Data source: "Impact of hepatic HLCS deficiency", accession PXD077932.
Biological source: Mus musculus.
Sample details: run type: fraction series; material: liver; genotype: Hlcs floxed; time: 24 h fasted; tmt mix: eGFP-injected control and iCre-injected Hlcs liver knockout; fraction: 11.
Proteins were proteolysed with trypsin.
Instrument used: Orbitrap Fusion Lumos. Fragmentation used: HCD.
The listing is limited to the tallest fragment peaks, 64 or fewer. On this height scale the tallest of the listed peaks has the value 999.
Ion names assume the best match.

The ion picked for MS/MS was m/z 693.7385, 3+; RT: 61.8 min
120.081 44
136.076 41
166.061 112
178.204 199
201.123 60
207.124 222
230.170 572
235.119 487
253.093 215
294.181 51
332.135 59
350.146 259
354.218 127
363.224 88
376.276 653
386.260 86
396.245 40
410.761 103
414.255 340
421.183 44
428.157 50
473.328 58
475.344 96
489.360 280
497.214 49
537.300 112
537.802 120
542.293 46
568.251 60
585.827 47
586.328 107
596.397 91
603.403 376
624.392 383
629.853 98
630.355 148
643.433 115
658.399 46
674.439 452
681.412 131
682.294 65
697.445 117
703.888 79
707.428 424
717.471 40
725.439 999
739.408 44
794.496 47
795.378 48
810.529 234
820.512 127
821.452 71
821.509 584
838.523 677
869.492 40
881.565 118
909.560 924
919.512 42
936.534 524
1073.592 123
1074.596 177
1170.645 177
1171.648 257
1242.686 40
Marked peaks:
376.276 → y1 +K(+229.16)
489.360 → y2 +I
603.403 → y3 +N
674.439 → y4 +A
821.509 → y5 +F
936.534 → y6 +D
1073.592 → y7 +H
537.300 → y7²⁺
1170.645 → y8 +P
585.827 → y8²⁺
414.255 → b2 +(+229.16)-PS
624.392 → b4 +PL
725.439 → b5 +T
838.523 → b6 +L
909.560 → b7 +A
629.853 → b10²⁺ +PHD
919.512 → y6-NH3
396.245 → b2-H2O
707.428 → b5-H2O
820.512 → b6-H2O
386.260 → a2
596.397 → a4
697.445 → a5
810.529 → a6
881.565 → a7
207.124 → int. PH-CO
235.119 → int. PH
253.093 → int. HD
350.146 → int. PHD
421.183 → int. APHD
497.214 → int. PHDF
568.251 → int. PHDFA
682.294 → int. PHDFAN
120.081 → immonium F
230.170 → tag ion
537.802 → y7²⁺+i
630.355 → b10²⁺+i
Call: (+229.16)-PSPLTLAPHDFANIK(+229.16), near certain, 99%
Modified residues: a TMT 6/10/11-plex tag on the N-terminus and a TMT 6/10/11-plex tag on K15
Chemical formula: C91[13C]8H157N21[15N]2O25
Theoretical neutral mass: 2078.1930 Da
Mass error: +0.3 ppm
Intensity explained: 82%
Cleavages seen: 12 of 14
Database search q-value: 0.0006
Order not shown by the fragments: P1-S2, P3-L4